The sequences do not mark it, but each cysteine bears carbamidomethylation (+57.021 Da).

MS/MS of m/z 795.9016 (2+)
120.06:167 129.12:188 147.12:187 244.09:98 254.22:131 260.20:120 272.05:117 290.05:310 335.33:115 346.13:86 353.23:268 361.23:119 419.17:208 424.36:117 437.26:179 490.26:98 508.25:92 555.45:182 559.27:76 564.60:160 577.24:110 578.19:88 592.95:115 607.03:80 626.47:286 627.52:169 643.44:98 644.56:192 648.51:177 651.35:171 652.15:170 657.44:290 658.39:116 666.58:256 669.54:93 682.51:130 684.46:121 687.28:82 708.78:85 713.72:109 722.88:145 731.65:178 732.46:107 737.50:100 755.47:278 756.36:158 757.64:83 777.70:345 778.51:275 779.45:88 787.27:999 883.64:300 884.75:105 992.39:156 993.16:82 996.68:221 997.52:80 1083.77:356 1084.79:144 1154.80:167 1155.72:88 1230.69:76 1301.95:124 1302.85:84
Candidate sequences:
1. ECFASLKAEGHTLK - 0.99
Elemental formula: C69H111N19O22S | Theoretical neutral mass: 1589.7872 Da | Error: +0.9 ppm | Intensity explained: 53% | Backbone bonds with an ion: 12 of 13 | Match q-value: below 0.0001 | Organism: Toxoplasma gondii | Observed mass: 1589.789 Da | Residues the ladder does not order: G10-H11
Matched peaks: 787.27 -> parent-H2O²⁺; 1083.77 -> y10; 290.05 -> b2; 883.64 -> y8; 755.47 -> y7; 996.68 -> y9; 419.17 -> b3-H2O; 129.12 -> y1-H2O; 147.12 -> y1; 555.45 -> y5; 437.26 -> b3; 731.65 -> y13²⁺; 120.06 -> imm(F); 1154.80 -> y11; 756.36 -> y7 iso1; 1084.79 -> y10 iso1; 1301.95 -> y12; 684.46 -> y6; 260.20 -> y2; 361.23 -> y3; 577.24 -> b5-H2O; 884.75 -> y8 iso1; 737.50 -> y7-H2O; 490.26 -> b4-H2O; 508.25 -> b4; 1155.72 -> y11 iso1; 1302.85 -> y12 iso1; 997.52 -> y9 iso1; 607.03 -> b11-H2O²⁺; 1230.69 -> b11

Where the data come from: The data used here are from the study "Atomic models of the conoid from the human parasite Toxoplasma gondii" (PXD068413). Sampled organism(s): Toxoplasma gondii. Proteins were digested with trypsin. Which instrument? Orbitrap Eclipse. Fragments were measured at unit resolution, so match them within 0.5 m/z.